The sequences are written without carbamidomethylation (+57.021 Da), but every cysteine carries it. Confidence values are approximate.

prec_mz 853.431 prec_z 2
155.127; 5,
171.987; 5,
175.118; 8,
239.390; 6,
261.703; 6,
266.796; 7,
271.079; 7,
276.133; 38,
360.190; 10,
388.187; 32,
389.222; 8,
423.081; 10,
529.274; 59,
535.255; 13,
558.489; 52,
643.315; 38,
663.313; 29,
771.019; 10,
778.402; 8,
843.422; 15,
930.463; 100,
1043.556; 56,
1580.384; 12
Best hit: [Gln->pyro-Glu]-QYIFQLSSLNPQER
Confidence: 99%
PTMs: cyclisation to pyroglutamate on the N-terminus | Chemical formula: C77H116N20O24 | Calculated monoisotopic mass: 1704.8471 Da | Protein: DNA topoisomerase 2-binding protein 1 (TOPBP1, Q92547) | Location: 1267-1280 | Protein's organism: Homo sapiens
Interpreted peaks:
155.127; 5 = ?,
171.987; 5 = ?,
175.118; 8 = y1,
239.390; 6 = ?,
261.703; 6 = ?,
266.796; 7 = ?,
271.079; 7 = ?,
276.133; 38 = int(FQ),
360.190; 10 = a3,
388.187; 32 = b3,
389.222; 8 = ?,
423.081; 10 = ?,
529.274; 59 = y4,
535.255; 13 = b4,
558.489; 52 = ?,
643.315; 38 = y5,
663.313; 29 = b5,
771.019; 10 = ?,
778.402; 8 = ?,
843.422; 15 = y7,
930.463; 100 = y8,
1043.556; 56 = y9,
1580.384; 12 = ?

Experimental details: The biological material was derived from Homo sapiens. Sample details: strain: NB4; material: cells; medium: RPMI-1640; method: label-free nanoLC-MS/MS, Q Exactive, Top10 HCD. Digest: trypsin. Peptide fragmentation: HCD.